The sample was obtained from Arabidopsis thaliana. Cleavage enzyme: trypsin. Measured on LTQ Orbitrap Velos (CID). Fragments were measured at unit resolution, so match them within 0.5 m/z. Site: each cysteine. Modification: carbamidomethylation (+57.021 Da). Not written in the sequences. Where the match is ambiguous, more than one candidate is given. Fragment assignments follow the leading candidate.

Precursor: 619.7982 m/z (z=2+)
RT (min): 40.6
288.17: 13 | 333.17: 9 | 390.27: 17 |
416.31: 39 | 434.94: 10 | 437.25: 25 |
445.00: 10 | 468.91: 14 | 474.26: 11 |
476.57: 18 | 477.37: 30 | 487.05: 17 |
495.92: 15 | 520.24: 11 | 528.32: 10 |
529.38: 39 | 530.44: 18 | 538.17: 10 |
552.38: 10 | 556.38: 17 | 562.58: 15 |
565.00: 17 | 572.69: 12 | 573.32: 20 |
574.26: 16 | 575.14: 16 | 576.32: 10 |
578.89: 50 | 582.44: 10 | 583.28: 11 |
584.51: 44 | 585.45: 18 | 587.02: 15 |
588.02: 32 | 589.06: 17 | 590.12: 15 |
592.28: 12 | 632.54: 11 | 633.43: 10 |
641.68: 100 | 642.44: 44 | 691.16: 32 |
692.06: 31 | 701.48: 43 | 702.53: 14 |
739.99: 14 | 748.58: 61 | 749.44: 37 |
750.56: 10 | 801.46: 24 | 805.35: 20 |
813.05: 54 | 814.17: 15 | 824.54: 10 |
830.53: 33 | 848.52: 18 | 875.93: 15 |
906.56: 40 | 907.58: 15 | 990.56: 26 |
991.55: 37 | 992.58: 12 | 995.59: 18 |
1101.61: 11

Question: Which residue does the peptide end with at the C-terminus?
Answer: Arginine, symbol R.

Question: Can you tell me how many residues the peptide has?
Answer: 10 residues.

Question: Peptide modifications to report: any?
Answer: Yes, report oxidation on M1.

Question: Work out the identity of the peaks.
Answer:
701.48 → y6
529.38 → y4
416.31 → y3
830.53 → y7
990.56 → y8
805.35 → b7-18
530.44 → y4 M+1
495.92 → y8^2
702.53 → y6 M+1
288.17 → y2
520.24 → b4-18
538.17 → b4

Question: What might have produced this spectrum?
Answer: M[+15.9949]TCETAIQLR
Assignment confidence: 99%

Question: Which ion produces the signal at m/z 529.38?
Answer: m/z 529.38 is labelled y4, which refers to the last 4 residues (IQLR), charge 1+.

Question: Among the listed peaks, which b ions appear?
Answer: b4.